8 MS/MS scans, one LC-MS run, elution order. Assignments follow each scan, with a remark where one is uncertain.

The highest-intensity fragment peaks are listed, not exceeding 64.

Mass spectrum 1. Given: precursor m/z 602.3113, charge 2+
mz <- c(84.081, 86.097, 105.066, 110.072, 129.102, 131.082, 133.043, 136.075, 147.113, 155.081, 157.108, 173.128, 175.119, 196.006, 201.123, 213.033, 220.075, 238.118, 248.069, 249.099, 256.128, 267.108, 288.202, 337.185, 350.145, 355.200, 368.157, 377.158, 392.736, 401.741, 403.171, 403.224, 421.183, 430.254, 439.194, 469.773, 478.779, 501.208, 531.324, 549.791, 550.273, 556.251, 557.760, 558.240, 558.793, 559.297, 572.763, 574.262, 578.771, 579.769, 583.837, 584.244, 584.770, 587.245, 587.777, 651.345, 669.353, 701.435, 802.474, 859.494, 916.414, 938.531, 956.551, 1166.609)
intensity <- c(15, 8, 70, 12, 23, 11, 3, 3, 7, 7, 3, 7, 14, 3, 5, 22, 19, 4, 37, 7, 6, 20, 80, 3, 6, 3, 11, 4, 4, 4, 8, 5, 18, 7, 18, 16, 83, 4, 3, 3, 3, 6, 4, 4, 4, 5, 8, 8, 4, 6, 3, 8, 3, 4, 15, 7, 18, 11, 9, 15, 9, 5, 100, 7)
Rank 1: SC(cam)PGTVAKDLR [99%]
Modified residues: carbamidomethylation on C2; Calculated monoisotopic mass: 1202.6078 Da; Intensity explained: 59%; Taxon: Homo sapiens
Assigned peaks: immonium K-NH3 at 84.081 | immonium L/I at 86.097 | immonium C(cam) at 133.043 | int PG at 155.081 | y1-H2O at 157.108 | int TV-CO at 173.128 | y1 at 175.119 | int TV at 201.123 | a2 at 220.075 | int PGT-H2O at 238.118 | b2 at 248.069 | int PGT at 256.128 | y2 at 288.202 | int PGTV at 355.200 | y7-H2O++ at 392.736 | y7++ at 401.741 | y3 at 403.224 | y8++ at 430.254 | y9-H2O++ at 469.773 | y9++ at 478.779 | y4 at 531.324 | y10-H2O++ at 549.791 | y10-NH3++ at 550.273 | y10++ at 558.793 | y10++ iso1 at 559.297 | b6-H2O at 584.244 | y6 at 701.435 | y7 at 802.474 | y8 at 859.494 | b9 at 916.414 | y9-H2O at 938.531 | y9 at 956.551

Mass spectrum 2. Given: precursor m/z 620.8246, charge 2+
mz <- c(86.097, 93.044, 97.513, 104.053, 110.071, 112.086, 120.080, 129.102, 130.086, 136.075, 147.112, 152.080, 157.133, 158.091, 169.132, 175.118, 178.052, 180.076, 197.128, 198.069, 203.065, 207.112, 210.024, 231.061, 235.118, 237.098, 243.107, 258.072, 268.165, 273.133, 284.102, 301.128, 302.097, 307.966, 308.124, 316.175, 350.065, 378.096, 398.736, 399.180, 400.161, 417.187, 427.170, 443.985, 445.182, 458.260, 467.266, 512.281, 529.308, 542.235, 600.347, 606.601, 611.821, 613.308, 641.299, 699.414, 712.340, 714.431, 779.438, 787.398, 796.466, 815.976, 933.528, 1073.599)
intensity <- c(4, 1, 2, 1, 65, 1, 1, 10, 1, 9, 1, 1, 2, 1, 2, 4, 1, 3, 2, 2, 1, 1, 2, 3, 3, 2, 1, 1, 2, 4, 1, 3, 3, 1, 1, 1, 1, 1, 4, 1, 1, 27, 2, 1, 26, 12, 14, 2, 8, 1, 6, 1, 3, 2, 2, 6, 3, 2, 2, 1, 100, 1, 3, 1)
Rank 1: SGYHPVAPLGSR [99%]
Modified residues: none; Calculated monoisotopic mass: 1239.6360 Da; Intensity explained: 85%; Taxon: Homo sapiens
Assigned peaks: immonium L/I at 86.097 | immonium H at 110.071 | immonium R-NH3 at 112.086 | immonium Y at 136.075 | y1-NH3 at 158.091 | int PV-CO at 169.132 | y1 at 175.118 | int PV at 197.128 | int HP at 235.118 | int PVA at 268.165 | int YH-CO at 273.133 | int YH at 301.128 | b3 at 308.124 | y8++ at 398.736 | a4 at 417.187 | b4-H2O at 427.170 | b4 at 445.182 | y9-H2O++ at 458.260 | y9++ at 467.266 | y5-NH3 at 512.281 | y5 at 529.308 | b5 at 542.235 | y6 at 600.347 | precursor-H2O++ at 611.821 | a6 at 613.308 | b6 at 641.299 | y7 at 699.414 | b7 at 712.340 | y8-NH3 at 779.438 | y8 at 796.466 | y9 at 933.528

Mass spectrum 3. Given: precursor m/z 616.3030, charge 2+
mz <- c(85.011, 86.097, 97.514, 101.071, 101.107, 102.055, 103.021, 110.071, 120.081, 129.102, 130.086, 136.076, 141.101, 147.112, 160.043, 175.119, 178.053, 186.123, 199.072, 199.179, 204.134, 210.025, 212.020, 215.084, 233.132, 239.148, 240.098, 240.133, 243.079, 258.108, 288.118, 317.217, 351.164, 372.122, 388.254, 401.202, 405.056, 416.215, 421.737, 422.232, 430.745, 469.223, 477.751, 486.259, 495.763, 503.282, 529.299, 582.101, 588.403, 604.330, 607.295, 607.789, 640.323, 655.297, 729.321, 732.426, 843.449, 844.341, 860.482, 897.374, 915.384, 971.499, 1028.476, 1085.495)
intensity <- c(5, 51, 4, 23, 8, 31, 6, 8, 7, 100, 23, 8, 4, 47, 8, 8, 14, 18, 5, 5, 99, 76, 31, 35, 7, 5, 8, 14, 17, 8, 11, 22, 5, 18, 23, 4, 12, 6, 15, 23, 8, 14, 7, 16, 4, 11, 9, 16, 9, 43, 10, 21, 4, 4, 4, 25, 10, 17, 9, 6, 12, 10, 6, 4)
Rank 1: C(pyrocam)VEQKTDALGK [75%]
Assigned peaks: immonium L/I at 86.097 | immonium Q at 101.071 | immonium K at 101.107 | immonium E at 102.055 | y1-H2O at 129.102 | y1-NH3 at 130.086 | y1 at 147.112 | y2-H2O at 186.123 | y2 at 204.134 | a2 at 215.084 | int EQ-H2O at 240.098 | b2 at 243.079 | int EQ at 258.108 | int TDA at 288.118 | y3 at 317.217 | b3 at 372.122 | y4 at 388.254 | int TDAL at 401.202 | int KTDA at 416.215 | y8-H2O++ at 421.737 | y8-NH3++ at 422.232 | y8++ at 430.745 | y5-NH3 at 486.259 | y5 at 503.282 | y6 at 604.330 | precursor-H2O++ at 607.295 | precursor-NH3++ at 607.789 | b6 at 729.321 | y7 at 732.426 | y8-NH3 at 843.449 | b7 at 844.341 | y8 at 860.482 | b8-H2O at 897.374 | b8 at 915.384 | b9 at 1028.476 | b10 at 1085.495

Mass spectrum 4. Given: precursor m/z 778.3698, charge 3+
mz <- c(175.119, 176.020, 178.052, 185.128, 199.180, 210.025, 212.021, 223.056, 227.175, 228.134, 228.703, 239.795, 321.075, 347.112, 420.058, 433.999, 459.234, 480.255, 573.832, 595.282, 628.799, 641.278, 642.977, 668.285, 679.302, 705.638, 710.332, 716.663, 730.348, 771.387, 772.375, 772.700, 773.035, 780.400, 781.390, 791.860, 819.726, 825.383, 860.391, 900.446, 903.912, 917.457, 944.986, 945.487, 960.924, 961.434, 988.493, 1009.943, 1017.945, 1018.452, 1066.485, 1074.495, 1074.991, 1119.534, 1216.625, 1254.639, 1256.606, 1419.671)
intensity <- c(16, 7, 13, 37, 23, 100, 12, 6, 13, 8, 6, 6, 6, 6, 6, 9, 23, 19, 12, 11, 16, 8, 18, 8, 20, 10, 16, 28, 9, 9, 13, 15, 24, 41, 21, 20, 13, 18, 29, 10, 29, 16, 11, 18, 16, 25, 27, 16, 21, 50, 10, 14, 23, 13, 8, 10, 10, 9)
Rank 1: ALLN(deam)NSHYYHMAHGKDFASR [50%]; else ALLNN(deam)SHYYHMAHGKDFASR [30%]; else ALLNNSHYYHMAHGKDFASR isolated at M+1 [15%]
Assigned peaks for the leading candidate: y1 at 175.119 | b2 at 185.128 | int LL-CO at 199.180 | int LL at 227.175 | y8++ at 459.234 | y4 at 480.255 | y5 at 595.282 | y11++ at 628.799 | y17+++ at 679.302 | y12++ at 710.332 | precursor-NH3+++ at 772.700 | precursor-NH3+++ iso1 at 773.035 | y7 at 780.400 | y13++ at 791.860 | y14++ at 860.391 | y15++ at 903.912 | y8 at 917.457 | y16++ at 960.924 | y16++ iso1 at 961.434 | y9 at 988.493 | y17-NH3++ at 1009.943 | y17++ at 1018.452 | y18-NH3++ at 1066.485 | y18++ at 1074.991 | y10 at 1119.534 | y11 at 1256.606 | y12 at 1419.671

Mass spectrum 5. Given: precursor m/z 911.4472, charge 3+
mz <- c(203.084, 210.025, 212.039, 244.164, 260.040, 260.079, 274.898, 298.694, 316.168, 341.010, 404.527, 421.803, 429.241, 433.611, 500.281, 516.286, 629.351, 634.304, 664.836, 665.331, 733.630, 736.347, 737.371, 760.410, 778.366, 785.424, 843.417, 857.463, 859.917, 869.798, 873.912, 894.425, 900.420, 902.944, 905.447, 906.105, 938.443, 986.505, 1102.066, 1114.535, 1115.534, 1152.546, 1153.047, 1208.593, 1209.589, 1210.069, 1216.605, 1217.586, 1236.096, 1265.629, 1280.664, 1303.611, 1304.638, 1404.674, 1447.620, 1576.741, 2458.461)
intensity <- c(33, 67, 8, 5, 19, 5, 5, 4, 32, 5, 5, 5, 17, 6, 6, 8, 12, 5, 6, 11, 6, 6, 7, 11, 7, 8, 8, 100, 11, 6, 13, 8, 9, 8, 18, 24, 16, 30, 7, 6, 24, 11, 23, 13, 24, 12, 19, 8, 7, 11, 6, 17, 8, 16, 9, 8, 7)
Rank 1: AMIIAERQKN(deam)GDTSTEEPMLNVQR [95%]
Modified residues: deamidation on N10; Calculated monoisotopic mass: 2731.3269 Da; Intensity explained: 53%; Taxon: Homo sapiens
Assigned peaks: b2 at 203.084 | b3 at 316.168 | y7++ at 429.241 | b5 at 500.281 | y4 at 516.286 | b12++ at 664.836 | y6 at 760.410 | b7 at 785.424 | y7 at 857.463 | b16++ at 873.912 | precursor-H2O+++ at 905.447 | b17++ at 938.443 | y8 at 986.505 | y9 at 1115.534 | y20++ at 1152.546 | y20++ iso1 at 1153.047 | y10 at 1216.605 | y22++ at 1265.629 | y11 at 1303.611 | y12 at 1404.674 | y14 at 1576.741

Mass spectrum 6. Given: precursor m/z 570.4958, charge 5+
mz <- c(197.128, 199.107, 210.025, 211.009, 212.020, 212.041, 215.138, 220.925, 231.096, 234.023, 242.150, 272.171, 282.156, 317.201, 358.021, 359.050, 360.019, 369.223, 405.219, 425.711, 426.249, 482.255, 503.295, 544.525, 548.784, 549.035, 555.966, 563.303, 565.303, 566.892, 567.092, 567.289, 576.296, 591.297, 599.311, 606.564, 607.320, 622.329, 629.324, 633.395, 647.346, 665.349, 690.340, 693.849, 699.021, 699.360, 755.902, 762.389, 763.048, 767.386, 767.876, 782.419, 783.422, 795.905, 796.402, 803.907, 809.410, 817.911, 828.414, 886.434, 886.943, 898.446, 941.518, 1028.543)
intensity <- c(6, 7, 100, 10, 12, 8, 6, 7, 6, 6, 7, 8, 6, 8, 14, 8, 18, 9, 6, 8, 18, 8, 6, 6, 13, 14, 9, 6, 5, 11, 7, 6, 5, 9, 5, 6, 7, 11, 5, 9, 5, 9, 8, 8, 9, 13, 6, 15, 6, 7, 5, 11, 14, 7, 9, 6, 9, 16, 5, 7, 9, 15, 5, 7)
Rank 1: NFLRC(cam)EDRPVVFTHLLTADHGPPR isolated at M+1 [90%]
Modified residues: carbamidomethylation on C5; Calculated monoisotopic mass: 2846.4399 Da; Intensity explained: 27%; Taxon: Homo sapiens
Assigned peaks: y2 at 272.171 | y5++ at 282.156 | y3 at 369.223 | y11+++ at 405.219 | y8++ at 425.711 | y4 at 426.249 | y9++ at 482.255 | y5 at 563.303 | precursor-NH3^5 at 566.892 | precursor-NH3^5 iso1 at 567.092 | precursor-NH3^5 iso2 at 567.289 | b14+++ at 591.297 | y11++ at 607.320 | b11++ at 693.849 | b19+++ at 762.389 | b12++ at 767.386 | b13++ at 817.911 | b14++ at 886.434 | b14++ iso1 at 886.943

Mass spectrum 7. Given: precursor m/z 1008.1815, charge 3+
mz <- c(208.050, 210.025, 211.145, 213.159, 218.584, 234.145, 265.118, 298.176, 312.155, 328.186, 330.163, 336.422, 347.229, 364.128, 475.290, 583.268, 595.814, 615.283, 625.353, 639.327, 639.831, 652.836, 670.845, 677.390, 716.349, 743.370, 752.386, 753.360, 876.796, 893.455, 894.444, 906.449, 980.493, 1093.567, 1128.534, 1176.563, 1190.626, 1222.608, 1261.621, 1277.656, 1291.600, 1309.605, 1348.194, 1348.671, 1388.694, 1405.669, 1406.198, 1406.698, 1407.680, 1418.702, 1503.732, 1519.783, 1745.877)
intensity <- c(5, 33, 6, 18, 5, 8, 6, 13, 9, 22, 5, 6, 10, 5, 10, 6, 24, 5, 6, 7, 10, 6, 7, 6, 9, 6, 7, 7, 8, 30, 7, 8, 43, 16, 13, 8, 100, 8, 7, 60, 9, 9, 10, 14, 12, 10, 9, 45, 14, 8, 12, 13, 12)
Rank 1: VIDPVTGKPCAGTTYLESPLSSETTQLSK [99%]
Modified residues: none; Calculated monoisotopic mass: 3021.5216 Da; Intensity explained: 73%; Taxon: Homo sapiens
Assigned peaks: int PL at 211.145 | b2 at 213.159 | y2 at 234.145 | int TY at 265.118 | int PVT at 298.176 | int DPV at 312.155 | b3 at 328.186 | int LES at 330.163 | y3 at 347.229 | y4 at 475.290 | y11++ at 595.814 | b6 at 625.353 | y12++ at 639.327 | y12++ iso1 at 639.831 | b14++ at 670.845 | y6 at 677.390 | b15-H2O++ at 743.370 | b15++ at 752.386 | y8 at 893.455 | y9 at 980.493 | y10 at 1093.567 | y11 at 1190.626 | b13-NH3 at 1222.608 | y12 at 1277.656 | y26++ at 1348.194 | y13-H2O at 1388.694 | y27++ at 1405.669 | y13 at 1406.698 | b15 at 1503.732 | y14 at 1519.783 | b17 at 1745.877

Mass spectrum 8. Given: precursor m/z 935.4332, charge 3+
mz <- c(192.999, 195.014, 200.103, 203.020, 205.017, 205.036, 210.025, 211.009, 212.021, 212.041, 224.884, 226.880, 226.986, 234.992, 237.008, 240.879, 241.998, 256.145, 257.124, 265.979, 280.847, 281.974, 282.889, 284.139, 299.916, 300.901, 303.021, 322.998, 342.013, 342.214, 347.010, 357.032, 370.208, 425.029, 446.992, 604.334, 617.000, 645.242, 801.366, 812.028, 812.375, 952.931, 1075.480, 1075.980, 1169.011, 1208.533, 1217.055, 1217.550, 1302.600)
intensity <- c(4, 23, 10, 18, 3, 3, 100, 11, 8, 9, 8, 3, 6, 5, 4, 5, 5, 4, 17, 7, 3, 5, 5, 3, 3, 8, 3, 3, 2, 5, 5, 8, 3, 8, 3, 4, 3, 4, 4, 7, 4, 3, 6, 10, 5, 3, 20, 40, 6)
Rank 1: AQGLPWSC(cam)TMEDVLNFFSDC(cam)RIR isolated at M+2 [40%]; else AQGLPWSC(cam)TMEDVLN(deam)FFSDC(cam)RIR isolated at M+1 [20%]
Assigned peaks for the leading candidate: b2 at 200.103 | b3 at 257.124 | a4 at 342.214 | b4 at 370.208 | y4 at 604.334 | y17++ at 1075.480 | y17++ iso1 at 1075.980 | y19-NH3++ at 1208.533

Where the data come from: The study's record names Homo sapiens and Mus musculus. Digestion was done with trypsin. Acquisition instrument: Q Exactive.